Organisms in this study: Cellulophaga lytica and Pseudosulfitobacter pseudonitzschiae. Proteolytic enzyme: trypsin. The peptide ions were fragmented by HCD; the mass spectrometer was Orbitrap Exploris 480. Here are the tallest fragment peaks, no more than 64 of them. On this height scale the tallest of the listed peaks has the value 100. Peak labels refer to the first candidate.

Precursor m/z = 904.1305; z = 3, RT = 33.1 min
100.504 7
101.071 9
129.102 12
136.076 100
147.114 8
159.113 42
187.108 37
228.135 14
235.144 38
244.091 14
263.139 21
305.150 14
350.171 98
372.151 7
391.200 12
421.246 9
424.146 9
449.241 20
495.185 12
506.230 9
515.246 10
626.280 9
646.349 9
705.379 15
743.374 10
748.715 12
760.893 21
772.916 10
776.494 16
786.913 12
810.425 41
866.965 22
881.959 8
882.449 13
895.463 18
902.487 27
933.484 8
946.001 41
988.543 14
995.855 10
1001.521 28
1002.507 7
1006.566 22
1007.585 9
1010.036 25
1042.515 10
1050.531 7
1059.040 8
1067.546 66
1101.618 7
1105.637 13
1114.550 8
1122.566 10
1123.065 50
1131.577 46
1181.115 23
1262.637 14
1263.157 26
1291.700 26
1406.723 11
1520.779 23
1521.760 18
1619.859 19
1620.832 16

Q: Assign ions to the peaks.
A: {"147.114": "y1", "1006.566": "y8", "1105.637": "y9", "1291.700": "y11", "646.349": "y11^2", "1406.723": "y12", "1520.779": "y13", "760.893": "y13^2", "1619.859": "y14", "810.425": "y14^2", "866.965": "y15^2", "902.487": "y16^2", "946.001": "y17^2", "1010.036": "y18^2", "1067.546": "y19^2", "1131.577": "y20^2", "1181.115": "y21^2", "1262.637": "y22^2", "187.108": "b2", "350.171": "b3", "449.241": "b4", "129.102": "y1-18", "1001.521": "y18-17^2", "1059.040": "y19-17^2", "1122.566": "y20-18^2", "1123.065": "y20-17^2", "159.113": "a2", "421.246": "a4", "228.135": "internal-VQ", "235.144": "internal-VY-28", "244.091": "internal-QD", "263.139": "internal-VY", "372.151": "internal-QDQ", "391.200": "internal-YVQ", "506.230": "internal-YVQD", "101.071": "immonium Q", "136.076": "immonium Y"}

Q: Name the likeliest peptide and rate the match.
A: SVYVQDQSAIVNDGEVTEFRVNLK
Confidence: very strong, 99%

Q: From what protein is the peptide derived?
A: Dodecin (Celly_1897, F0RCM3, Cellulophaga lytica), residues 37 to 60.

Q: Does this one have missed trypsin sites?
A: 1: after R20.

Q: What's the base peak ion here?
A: mz=136.076; ion=immonium Y; description=the immonium ion of tyrosine